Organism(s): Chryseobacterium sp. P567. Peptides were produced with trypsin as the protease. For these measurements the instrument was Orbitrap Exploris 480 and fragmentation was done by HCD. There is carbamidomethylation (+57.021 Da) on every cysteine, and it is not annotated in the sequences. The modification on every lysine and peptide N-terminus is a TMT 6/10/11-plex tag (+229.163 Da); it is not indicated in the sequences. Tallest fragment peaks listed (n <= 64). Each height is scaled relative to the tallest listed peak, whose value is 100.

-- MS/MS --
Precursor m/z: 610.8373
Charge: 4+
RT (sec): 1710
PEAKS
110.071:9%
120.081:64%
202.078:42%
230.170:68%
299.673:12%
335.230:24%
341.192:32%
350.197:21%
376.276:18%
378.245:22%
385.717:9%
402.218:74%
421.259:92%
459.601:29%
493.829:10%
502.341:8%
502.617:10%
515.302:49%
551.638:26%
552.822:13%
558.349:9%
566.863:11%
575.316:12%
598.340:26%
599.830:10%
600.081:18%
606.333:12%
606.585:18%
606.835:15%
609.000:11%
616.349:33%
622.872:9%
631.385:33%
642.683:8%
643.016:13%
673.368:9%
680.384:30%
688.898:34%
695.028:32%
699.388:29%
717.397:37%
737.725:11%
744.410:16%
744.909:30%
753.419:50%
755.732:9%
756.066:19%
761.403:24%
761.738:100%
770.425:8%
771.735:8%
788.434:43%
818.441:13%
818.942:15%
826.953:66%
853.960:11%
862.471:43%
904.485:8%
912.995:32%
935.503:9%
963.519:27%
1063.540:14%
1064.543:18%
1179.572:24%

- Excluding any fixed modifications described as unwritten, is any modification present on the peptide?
  No, none to report.

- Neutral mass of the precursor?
  It is 2439.320 Da, since (m/z − 1.00728) × 4 gives that value.

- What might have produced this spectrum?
  GDITTAFEDEENKRK
How sure: near certain, 99%

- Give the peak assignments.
  120.081,F immonium
230.170,whole tag
335.230,y4+++
376.276,y1
378.245,y5+++
402.218,b2
421.259,y6+++
459.601,y7+++
493.829,y4-NH3++
502.341,y4++
502.617,y8+++
515.302,b3
551.638,y9+++
558.349,y5-NH3++
566.863,y5++
575.316,y10+++
598.340,b4-H2O
606.333,prec-H2O++++
606.585,prec-NH3++++
606.835,prec-NH3++++ iso1
609.000,y11+++
616.349,b4
622.872,y6-NH3++
631.385,y6++
642.683,y12+++
643.016,y12+++ iso1
688.898,y7++
699.388,b5-H2O
717.397,b5
744.410,y8-H2O++
744.909,y8-NH3++
753.419,y8++
770.425,b6-H2O
788.434,b6
818.441,y9-NH3++
818.942,y9-NH3++ iso1
826.953,y9++
853.960,y10-NH3++
862.471,y10++
904.485,y11-NH3++
912.995,y11++
935.503,b7
963.519,y12++
1064.543,b8
1179.572,b9

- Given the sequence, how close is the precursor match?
  The calculated value is m/z 610.8376, and the resulting error is -0.5 ppm.